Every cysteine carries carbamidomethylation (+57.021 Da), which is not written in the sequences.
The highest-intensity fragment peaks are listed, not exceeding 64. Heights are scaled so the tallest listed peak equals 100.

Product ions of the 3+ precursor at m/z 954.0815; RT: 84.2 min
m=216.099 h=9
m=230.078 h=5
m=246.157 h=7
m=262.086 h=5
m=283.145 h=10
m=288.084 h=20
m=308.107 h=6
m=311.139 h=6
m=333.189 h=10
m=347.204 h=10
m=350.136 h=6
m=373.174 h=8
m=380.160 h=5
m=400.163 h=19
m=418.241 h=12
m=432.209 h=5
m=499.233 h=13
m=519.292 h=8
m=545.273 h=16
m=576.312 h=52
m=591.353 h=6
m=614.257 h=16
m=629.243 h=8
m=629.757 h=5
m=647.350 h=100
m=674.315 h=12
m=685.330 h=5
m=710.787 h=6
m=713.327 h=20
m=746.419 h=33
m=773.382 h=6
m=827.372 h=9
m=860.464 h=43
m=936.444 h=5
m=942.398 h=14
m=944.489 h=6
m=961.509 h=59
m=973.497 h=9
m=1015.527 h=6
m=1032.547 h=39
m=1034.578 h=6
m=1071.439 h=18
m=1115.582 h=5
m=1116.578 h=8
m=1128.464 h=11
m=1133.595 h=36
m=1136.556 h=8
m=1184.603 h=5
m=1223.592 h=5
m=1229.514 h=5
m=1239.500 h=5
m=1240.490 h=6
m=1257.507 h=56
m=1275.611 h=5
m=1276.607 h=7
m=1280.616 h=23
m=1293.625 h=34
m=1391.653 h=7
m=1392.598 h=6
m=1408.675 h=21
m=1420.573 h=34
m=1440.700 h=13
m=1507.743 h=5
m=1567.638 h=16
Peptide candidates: {"FDHVDVNDEGEYFCTATNVAGTATAR": "very likely"}
Mods: only the fixed ones
Chemical formula: C121H178N34O45S
Intensity explained: 80%
Bond coverage: 22 of 25
Measured neutral mass: 2859.223 Da
Order not fixed by the main ion series: F1-H3, A25-R26
Assigned peaks:
m=216.099 h=9 int(TN)
m=230.078 h=5 int(ND)
m=246.157 h=7 y2
m=262.086 h=5 int(CT)
m=283.145 h=10 int(YF-CO)
m=288.084 h=20 ?
m=308.107 h=6 int(FC)
m=311.139 h=6 int(YF)
m=333.189 h=10 ?
m=347.204 h=10 y3
m=350.136 h=6 int(GEY)
m=373.174 h=8 ?
m=380.160 h=5 ?
m=400.163 h=19 b3
m=418.241 h=12 y4
m=432.209 h=5 ?
m=499.233 h=13 b4
m=519.292 h=8 y5
m=545.273 h=16 ?
m=576.312 h=52 y6
m=591.353 h=6 ?
m=614.257 h=16 b5
m=629.243 h=8 ?
m=629.757 h=5 ?
m=647.350 h=100 y7
m=674.315 h=12 ?
m=685.330 h=5 a6
m=710.787 h=6 b12(2+)
m=713.327 h=20 b6
m=746.419 h=33 y8
m=773.382 h=6 ?
m=827.372 h=9 b7
m=860.464 h=43 y9
m=936.444 h=5 ?
m=942.398 h=14 b8
m=944.489 h=6 y10-NH3
m=961.509 h=59 y10
m=973.497 h=9 ?
m=1015.527 h=6 y11-NH3
m=1032.547 h=39 y11
m=1034.578 h=6 ?
m=1071.439 h=18 b9
m=1115.582 h=5 y12-H2O
m=1116.578 h=8 y12-NH3
m=1128.464 h=11 b10
m=1133.595 h=36 y12
m=1136.556 h=8 ?
m=1184.603 h=5 ?
m=1223.592 h=5 ?
m=1229.514 h=5 a11
m=1239.500 h=5 b11-H2O
m=1240.490 h=6 b11-NH3
m=1257.507 h=56 b11
m=1275.611 h=5 y13-H2O
m=1276.607 h=7 y13-NH3
m=1280.616 h=23 ?
m=1293.625 h=34 y13
m=1391.653 h=7 ?
m=1392.598 h=6 ?
m=1408.675 h=21 ?
m=1420.573 h=34 b12
m=1440.700 h=13 y14
m=1507.743 h=5 ?
m=1567.638 h=16 b13

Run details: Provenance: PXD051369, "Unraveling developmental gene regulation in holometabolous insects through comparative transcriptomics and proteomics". The specimen is from Bombyx mori. Experimental condition: material: whole animal; time: pupa, day 3 post-pupation; stage: pupa. The protease used was trypsin. Instrument: Orbitrap Exploris 480; fragmentation: HCD.